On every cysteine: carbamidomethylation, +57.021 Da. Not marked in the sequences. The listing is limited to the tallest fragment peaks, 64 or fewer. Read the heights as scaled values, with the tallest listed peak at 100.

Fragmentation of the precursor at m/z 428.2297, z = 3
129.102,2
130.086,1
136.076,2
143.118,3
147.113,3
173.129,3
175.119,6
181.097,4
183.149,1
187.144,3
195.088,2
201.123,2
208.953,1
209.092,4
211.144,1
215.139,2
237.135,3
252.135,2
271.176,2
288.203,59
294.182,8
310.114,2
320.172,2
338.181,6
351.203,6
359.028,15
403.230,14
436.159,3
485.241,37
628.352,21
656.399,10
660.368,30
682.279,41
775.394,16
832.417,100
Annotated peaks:
175.12  y1+ +R
288.20  y2+ +I
403.23  y3+ +D
660.37  y6+ +GSL
775.39  y7+ +N(deam)
832.42  y8+ +G
485.24  y9++ +H
215.14  b2+ +IT
271.18  y2-NH3+
187.14  a2+
173.13  int(TV-CO)
195.09  int(HG)
201.12  int(TV)
237.14  int(VH)
310.11  int(HGN(deam))
320.17  int(TVH-H2O)
338.18  int(TVH)
Peptide call: ITVHGN(deam)GSLDIR (99%)
Formula: C54H91N17O19
Mass error: -0.3 ppm
Intensity explained: 69%
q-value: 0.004
Source protein: Matrix-remodeling-associated protein 5 (MXRA5, Q9NR99)

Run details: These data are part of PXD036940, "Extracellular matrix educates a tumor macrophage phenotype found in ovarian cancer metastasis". This one is from Homo sapiens. Recorded for this sample: clinical group: ovarian cancer metastasis; extract: ECM enrichment, urea solubilization, trypsin digest. Cleaved with trypsin. Mass spectrometer: Q Exactive.